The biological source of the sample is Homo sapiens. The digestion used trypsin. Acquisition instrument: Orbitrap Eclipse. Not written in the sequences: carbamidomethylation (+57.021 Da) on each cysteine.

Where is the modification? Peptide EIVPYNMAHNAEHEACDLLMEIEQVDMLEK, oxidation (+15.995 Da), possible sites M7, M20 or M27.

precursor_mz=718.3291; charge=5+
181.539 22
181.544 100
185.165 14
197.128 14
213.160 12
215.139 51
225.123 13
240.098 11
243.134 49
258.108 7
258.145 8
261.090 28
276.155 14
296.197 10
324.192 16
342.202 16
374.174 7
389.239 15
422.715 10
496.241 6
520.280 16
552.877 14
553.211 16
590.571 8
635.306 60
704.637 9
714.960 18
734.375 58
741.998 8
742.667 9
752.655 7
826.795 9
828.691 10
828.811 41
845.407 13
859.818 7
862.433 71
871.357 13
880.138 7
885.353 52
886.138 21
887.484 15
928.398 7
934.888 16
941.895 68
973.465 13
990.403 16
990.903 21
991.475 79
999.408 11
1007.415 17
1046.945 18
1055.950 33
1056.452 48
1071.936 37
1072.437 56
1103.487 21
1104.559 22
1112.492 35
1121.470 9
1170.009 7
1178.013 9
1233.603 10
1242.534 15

Site = M7; peptide = EIVPYNM[Oxidation]AHNAEHEACDLLMEIEQVDMLEK. b16^2+ at 941.895, b18^2+ at 1055.950 and b19^2+ at 1112.492 can be matched with the modification on M7, but not with it on M20. y7 at 862.433, b16^2+ at 941.895 and y8 at 991.475 will fit M7 but will not fit M27.

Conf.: 0.98
Explained peaks: [(185.165, "IV-CO internal"), (197.128, "VP internal"), (213.160, "IV internal"), (215.139, "a2"), (225.123, "b2-H2O"), (240.098, "EQ-H2O internal"), (243.134, "b2"), (258.108, "EQ internal"), (258.145, "y2-H2O"), (261.090, "ME internal"), (276.155, "y2"), (324.192, "b3-H2O"), (342.202, "b3"), (374.174, "LME internal"), (389.239, "y3"), (422.715, "y7-H2O^2+"), (496.241, "y8^2+"), (520.280, "y4"), (635.306, "y5"), (734.375, "y6"), (741.998, "b19^3+"), (828.691, "b21^3+"), (845.407, "y7-NH3"), (862.433, "y7"), (941.895, "b16^2+"), (973.465, "y8-H2O"), (990.403, "b17-H2O^2+"), (990.903, "b17-NH3^2+"), (991.475, "y8"), (999.408, "b17^2+"), (1046.945, "b18-H2O^2+"), (1055.950, "b18^2+"), (1056.452, "b18^2+ iso1"), (1103.487, "b19-H2O^2+"), (1104.559, "y9"), (1112.492, "b19^2+"), (1178.013, "b20^2+"), (1233.603, "y10"), (1242.534, "b21^2+")]